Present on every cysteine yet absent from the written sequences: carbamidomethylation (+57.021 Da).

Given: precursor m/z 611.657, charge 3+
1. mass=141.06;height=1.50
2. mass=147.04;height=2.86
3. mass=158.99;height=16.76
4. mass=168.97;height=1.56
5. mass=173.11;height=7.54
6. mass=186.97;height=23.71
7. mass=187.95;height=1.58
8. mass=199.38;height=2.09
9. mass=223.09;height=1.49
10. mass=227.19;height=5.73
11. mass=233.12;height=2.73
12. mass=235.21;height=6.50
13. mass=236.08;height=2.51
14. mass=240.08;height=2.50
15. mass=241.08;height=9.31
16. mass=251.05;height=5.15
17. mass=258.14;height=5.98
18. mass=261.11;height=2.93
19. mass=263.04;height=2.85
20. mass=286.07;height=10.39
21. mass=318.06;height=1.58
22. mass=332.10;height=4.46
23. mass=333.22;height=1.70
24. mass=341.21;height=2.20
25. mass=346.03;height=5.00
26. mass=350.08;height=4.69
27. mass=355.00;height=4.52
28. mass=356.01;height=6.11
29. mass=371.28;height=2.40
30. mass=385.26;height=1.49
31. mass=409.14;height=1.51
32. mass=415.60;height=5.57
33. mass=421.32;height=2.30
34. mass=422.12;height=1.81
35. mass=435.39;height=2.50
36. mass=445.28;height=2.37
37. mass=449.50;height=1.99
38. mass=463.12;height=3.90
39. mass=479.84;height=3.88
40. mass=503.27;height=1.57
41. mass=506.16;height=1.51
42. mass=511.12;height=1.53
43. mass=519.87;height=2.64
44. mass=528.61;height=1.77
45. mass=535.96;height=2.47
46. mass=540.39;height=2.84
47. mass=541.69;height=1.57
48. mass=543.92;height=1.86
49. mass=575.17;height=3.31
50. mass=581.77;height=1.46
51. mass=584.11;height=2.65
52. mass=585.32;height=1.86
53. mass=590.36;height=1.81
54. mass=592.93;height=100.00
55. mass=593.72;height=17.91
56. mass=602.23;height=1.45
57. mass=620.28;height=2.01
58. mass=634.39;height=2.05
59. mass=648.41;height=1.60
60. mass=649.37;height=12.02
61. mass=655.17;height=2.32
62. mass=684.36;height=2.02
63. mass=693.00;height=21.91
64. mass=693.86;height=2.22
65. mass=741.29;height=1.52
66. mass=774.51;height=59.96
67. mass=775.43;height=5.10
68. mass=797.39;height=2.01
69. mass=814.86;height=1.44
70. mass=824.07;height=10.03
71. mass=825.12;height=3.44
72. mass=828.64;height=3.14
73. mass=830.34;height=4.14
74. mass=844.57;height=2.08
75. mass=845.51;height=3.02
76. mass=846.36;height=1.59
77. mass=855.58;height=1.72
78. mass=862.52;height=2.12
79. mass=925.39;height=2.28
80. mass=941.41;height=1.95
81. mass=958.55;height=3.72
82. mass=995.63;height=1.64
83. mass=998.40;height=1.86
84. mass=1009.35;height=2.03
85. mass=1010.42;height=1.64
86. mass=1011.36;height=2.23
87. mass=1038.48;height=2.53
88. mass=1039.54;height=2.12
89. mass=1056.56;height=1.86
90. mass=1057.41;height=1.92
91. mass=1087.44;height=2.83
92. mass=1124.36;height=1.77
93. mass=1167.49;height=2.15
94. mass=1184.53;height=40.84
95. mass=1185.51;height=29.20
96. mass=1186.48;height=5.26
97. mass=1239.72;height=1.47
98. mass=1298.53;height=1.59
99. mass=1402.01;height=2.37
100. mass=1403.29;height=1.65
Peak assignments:
m/z 147.04: y1
m/z 158.99: imm. W
m/z 186.97: b2
m/z 258.14: a3
m/z 286.07: b3
m/z 479.84: y7²⁺
m/z 592.93: y9²⁺
m/z 649.37: y10²⁺ or b6
m/z 693.00: y11²⁺
m/z 774.51: y12²⁺
m/z 824.07: y13²⁺
m/z 845.51: y6
m/z 846.36: y6 isotope
m/z 958.55: y7
m/z 1087.44: y8
m/z 1184.53: y9
m/z 1185.51: y9 isotope
Top hit: DAVYSIPEIWRDQIK
Confidence: 0.99
PTMs: none; Molecular formula: C84H129N21O25; Calculated mass: 1831.9468 Da; Bond coverage: 8 of 14; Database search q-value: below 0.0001; Source protein: N-acetyl-gamma-glutamyl-phosphate reductase (argC, D6GTX7); Residues: 129-143; Protein's organism: Filifactor alocis; Neutral mass: 1831.949 Da; Order not shown by the fragments: D1-A2, S5-I6, W10-I14

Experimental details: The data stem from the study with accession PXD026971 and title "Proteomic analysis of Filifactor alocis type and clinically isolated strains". This one is from Filifactor alocis. Digested with trypsin. Mass spectrometer: Orbitrap Fusion. Fragmentation method: HCD. Fragments were measured at unit resolution, so match them within 0.5 m/z.